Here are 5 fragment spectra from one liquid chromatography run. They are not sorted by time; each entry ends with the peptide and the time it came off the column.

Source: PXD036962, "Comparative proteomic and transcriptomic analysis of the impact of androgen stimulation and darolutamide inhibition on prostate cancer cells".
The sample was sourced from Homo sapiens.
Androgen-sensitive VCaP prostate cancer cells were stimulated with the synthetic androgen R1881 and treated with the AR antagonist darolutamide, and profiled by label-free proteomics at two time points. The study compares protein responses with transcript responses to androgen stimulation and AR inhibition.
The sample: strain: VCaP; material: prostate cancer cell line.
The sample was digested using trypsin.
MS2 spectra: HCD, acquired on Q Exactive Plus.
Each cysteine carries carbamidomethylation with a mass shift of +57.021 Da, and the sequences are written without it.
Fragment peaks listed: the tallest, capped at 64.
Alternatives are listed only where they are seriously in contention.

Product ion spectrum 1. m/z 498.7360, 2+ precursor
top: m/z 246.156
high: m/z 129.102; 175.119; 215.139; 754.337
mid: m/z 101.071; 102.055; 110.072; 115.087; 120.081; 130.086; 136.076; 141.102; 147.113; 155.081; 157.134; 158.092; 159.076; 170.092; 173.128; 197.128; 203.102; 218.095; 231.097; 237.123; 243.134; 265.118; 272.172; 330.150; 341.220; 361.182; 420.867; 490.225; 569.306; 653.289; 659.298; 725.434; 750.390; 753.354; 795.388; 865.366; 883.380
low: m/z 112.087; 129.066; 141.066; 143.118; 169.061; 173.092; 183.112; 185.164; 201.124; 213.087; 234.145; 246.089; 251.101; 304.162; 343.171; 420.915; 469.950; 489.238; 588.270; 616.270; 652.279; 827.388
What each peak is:
imm. E	102.055
imm. R-NH3	112.087
imm. Y	136.076
y1-NH3+	158.092
y1+	175.119
int ET-CO	203.102
int ET-H2O	213.087
a2+	215.139
int ET	231.097
int TY-CO	237.123
b2+	243.134
y2+	246.156
int TY	265.118
y3-H2O+	343.171
y3+	361.182
b4-H2O+	489.238
y4+	490.225
y5+	653.289
y6+	754.337
y7-H2O+	865.366
y7+	883.380
Candidate: LETYEN[Deamidated]AR (confident, 99%)
Elution time: 28.0 minutes

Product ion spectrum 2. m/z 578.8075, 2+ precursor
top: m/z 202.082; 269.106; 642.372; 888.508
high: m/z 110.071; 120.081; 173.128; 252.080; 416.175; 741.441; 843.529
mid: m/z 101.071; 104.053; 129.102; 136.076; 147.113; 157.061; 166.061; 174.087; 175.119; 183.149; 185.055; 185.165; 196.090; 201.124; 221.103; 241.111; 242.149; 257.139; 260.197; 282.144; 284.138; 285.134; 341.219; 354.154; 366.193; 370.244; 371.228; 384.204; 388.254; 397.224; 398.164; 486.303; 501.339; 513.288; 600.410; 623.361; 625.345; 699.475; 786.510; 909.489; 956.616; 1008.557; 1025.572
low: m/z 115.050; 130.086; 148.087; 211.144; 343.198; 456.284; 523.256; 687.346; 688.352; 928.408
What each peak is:
imm. M	104.053
imm. H	110.071
imm. F	120.081
y1+	175.119
a2+	241.111
int HF-CO	257.139
b2+	269.106
int PW	284.138
int HF	285.134
y6++	371.228
int HFV	384.204
int PWL	397.224
b3-H2O+	398.164
b3+	416.175
y8++	513.288
y5-NH3+	625.345
y5+	642.372
y6+	741.441
y7+	888.508
y8+	1025.572
Candidate: MHFVPWLAR (confident, 99%)
Elution time: 68.5 minutes

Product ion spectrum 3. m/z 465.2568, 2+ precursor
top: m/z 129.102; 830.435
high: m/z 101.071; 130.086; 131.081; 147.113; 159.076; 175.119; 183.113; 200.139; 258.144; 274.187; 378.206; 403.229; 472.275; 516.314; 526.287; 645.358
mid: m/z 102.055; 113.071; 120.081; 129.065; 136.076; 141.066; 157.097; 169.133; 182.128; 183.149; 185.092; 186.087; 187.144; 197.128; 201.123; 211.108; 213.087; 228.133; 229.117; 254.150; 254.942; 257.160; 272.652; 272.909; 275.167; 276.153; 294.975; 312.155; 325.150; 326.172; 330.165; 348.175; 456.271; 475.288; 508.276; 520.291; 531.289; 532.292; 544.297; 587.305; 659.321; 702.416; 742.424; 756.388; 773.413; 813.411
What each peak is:
imm. Q	101.071
imm. E	102.055
a2+	129.102
b2+	157.097
y1+	175.119
a3+	257.160
y2+	274.187
y6-H2O++	378.206
y3+	403.229
y4+	516.314
y5+	645.358
y6-NH3+	756.388
y6+	773.413
y7-NH3+	813.411
y7+	830.435
Candidate: VGQEIEVR (confident, 99%)
Elution time: 33.8 minutes

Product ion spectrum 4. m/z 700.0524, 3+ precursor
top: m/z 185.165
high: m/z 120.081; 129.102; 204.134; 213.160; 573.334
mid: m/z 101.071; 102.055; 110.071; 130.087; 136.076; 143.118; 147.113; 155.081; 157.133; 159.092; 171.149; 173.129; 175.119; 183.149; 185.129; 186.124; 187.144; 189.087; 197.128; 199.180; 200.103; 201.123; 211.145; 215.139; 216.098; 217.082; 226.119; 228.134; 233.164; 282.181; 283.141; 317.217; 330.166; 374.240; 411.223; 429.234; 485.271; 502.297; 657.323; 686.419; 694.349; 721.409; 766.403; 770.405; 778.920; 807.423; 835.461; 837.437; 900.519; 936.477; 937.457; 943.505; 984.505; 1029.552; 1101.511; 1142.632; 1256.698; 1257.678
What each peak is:
imm. Q	101.071
imm. E	102.055
y1-H2O+	129.102
y1-NH3+	130.087
y1+	147.113
int IA-CO	157.133
int IS-CO	173.129
int IA	185.129
a2+	185.165
y2-H2O+	186.124
int SE-CO	189.087
int AQ	200.103
int IS	201.123
y2+	204.134
b2+	213.160
int SE	217.082
int NI	228.134
b3-H2O+	282.181
y3+	317.217
int ISE	330.166
y4+	374.240
b4-H2O+	411.223
b4+	429.234
y5-NH3+	485.271
y5+	502.297
y6+	573.334
b12++	657.323
y7+	686.419
y14++	721.409
y15-NH3++	770.405
y15++	778.920
y16++	835.461
y9+	900.519
y18++	943.505
y10+	1029.552
y11+	1142.632
y12+	1256.698
Candidate: VISELN[Deamidated]GKNIEDVIAQGIGK (fairly confident, 95%)
Elution time: 80.0 minutes

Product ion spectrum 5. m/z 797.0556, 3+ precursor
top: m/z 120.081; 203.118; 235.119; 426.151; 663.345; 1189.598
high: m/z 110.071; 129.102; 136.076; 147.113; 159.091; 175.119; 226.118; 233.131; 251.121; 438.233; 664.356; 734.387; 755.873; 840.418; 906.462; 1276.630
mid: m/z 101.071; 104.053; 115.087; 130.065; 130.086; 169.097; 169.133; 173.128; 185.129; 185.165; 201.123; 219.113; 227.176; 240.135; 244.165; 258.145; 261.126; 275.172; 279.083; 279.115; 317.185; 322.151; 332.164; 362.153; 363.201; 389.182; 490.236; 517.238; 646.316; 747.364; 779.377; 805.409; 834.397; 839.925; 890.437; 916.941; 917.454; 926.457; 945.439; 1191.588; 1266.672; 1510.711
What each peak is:
imm. Q	101.071
imm. M	104.053
imm. H	110.071
imm. F	120.081
y1-H2O+	129.102
y1-NH3+	130.086
imm. Y	136.076
y1+	147.113
imm. W	159.091
int PA	169.097
int IA	185.129
int PQ	226.118
int M[Oxidation]I-CO	233.131
int PH	235.119
int AAP	240.135
a2+	251.121
y2-NH3+	258.145
int M[Oxidation]I	261.126
y2+	275.172
int MM[Oxidation]	279.083
b2+	279.115
int PHS	322.151
int M[Oxidation]IA	332.164
b3-CH4SO+	362.153
int PQY	389.182
b3+	426.151
y3+	438.233
int PQYQ	517.238
y5-NH3+	646.316
y5+	663.345
y6+	734.387
y13-NH3++	747.364
y13++	755.873
y7+	805.409
y15++	839.925
y16++	890.437
y8+	906.462
y17-NH3++	917.454
y10+	1189.598
y11+	1276.630
Candidate: FMM[Oxidation]IATPAPHSPWTAAPQYQK (confident, 98%)
Elution time: 63.4 minutes